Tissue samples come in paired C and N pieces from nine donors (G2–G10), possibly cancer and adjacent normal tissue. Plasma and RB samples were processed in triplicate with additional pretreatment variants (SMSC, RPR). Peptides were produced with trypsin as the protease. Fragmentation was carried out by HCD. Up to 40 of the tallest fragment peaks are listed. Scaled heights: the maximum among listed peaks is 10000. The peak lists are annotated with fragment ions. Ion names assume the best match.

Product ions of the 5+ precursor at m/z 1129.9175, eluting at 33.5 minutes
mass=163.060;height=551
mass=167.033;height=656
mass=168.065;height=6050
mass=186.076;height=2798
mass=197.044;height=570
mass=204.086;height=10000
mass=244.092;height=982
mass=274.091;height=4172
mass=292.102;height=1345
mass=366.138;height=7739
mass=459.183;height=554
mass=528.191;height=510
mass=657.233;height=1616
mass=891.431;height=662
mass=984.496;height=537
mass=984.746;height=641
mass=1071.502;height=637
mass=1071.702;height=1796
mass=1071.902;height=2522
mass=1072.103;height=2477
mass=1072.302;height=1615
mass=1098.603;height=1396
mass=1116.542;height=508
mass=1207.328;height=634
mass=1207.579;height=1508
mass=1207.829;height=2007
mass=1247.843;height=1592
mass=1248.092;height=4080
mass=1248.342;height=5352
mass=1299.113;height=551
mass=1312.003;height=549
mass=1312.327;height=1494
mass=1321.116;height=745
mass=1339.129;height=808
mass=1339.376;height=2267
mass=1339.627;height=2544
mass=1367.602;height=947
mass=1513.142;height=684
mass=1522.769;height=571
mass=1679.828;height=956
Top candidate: no reliable match